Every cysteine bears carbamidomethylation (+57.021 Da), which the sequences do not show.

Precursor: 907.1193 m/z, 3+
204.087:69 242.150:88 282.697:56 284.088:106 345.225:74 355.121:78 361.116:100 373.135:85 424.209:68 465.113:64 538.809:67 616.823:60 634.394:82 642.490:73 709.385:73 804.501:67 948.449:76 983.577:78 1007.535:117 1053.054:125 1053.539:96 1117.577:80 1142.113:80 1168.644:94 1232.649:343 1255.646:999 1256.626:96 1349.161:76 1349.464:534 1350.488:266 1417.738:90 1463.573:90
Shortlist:
1. EGDALELTCEAIGKPQPVM(ox)VTW(kyn)VR (less likely)
Peak labels: internal-AIG (242.150) | b3-H2O (284.088) | b4-H2O (355.121) | internal-CEA (361.116) | b4 (373.135) | y10++ (616.823) | y12++ (709.385) | y8 (1007.535) | y18++ (1053.054) | y19++ (1117.577) | y10-CH4SO (1168.644) | y10 (1232.649) | y12 (1417.738)

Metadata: Sample: Homo sapiens. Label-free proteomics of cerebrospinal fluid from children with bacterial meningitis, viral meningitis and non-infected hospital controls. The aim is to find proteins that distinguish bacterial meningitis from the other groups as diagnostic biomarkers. Experimental condition: material: cerebrospinal fluid. The digestion used trypsin. Spectra from Q Exactive. Multiply charged fragments may be listed at their singly charged m/z, since the data were charge-deconvoluted.